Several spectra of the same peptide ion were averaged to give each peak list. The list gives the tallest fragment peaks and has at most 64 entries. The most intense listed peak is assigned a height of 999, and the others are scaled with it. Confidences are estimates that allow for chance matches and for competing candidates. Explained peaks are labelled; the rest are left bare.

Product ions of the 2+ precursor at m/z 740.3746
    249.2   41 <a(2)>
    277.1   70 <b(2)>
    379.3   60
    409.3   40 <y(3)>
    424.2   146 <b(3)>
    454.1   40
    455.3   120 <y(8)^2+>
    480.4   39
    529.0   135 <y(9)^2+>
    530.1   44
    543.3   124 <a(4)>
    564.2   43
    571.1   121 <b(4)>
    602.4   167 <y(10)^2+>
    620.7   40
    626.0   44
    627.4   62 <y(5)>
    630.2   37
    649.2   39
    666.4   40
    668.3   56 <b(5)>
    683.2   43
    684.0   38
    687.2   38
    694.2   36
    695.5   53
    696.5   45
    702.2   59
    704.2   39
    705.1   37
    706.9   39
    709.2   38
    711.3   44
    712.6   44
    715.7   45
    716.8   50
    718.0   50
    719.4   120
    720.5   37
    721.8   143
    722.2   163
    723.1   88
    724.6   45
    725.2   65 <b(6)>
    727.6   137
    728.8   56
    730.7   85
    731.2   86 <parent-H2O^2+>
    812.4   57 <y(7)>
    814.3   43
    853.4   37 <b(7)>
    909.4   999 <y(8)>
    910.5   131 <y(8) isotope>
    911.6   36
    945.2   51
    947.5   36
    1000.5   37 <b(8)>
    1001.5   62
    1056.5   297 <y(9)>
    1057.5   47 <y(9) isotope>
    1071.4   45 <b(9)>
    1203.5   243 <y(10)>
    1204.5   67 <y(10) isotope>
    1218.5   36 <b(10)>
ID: IYFFPGQFAFSR, 99%
Modified residues: none
Monoisotopic mass: 1478.7347 Da
Matched intensity: 59%
Cleavages seen: 9 of 11

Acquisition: Organism of origin: Rattus norvegicus. Ion dissociation was performed by CID. Fragment tolerance: 0.5 m/z.